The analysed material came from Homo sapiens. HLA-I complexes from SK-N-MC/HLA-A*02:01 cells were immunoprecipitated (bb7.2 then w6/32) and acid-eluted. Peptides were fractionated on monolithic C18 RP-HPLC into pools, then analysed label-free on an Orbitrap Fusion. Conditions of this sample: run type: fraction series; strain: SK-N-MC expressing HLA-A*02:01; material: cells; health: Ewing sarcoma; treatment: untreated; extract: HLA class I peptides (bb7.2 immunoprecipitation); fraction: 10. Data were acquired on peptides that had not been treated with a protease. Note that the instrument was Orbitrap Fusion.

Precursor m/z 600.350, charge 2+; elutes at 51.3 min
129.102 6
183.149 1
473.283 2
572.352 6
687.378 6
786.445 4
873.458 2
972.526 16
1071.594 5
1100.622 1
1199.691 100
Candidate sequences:
1. KVWVDGVQRI (confidence 45%)
2. KVWVDGIQRV (confidence 45%)
Another sequence also explains some of the peaks.
Interpreted peaks under the best match: 572.35: y5; 687.38: y6; 786.45: y7; 972.53: y8; 1071.59: y9; 1199.69: prec